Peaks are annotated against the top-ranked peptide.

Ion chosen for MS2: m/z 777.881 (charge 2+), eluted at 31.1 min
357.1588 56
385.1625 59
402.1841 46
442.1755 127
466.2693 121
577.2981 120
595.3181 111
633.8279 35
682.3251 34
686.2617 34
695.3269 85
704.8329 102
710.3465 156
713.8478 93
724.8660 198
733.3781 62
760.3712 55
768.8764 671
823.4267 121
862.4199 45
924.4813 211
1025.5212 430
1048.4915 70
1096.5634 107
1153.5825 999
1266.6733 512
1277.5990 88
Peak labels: 466.2693 y3; 595.3181 y4; 710.3465 y5; 823.4267 y6; 924.4813 y7; 1025.5212 y8; 1096.5634 y9; 1153.5825 y10; 577.2981 y10²⁺; 1266.6733 y11; 633.8279 y11²⁺; 713.8478 y12²⁺; 402.1841 b3; 704.8329 b12²⁺; 442.1755 b4-NH3; 768.8764 precursor-H2O²⁺
Best hit: QC[Carbamidomethyl]IGATTLDEYRK 50% / QC[Carbamidomethyl]IGATTIDEYRK 50%
Precursor neutral mass: 1553.747 Da

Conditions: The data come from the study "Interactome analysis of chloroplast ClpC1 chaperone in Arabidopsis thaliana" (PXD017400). This one is from Arabidopsis thaliana. Conditions of this sample: material: rosette leaf, StrepTactin affinity eluate. Proteins were digested with trypsin. What were the spectra measured on? Q Exactive.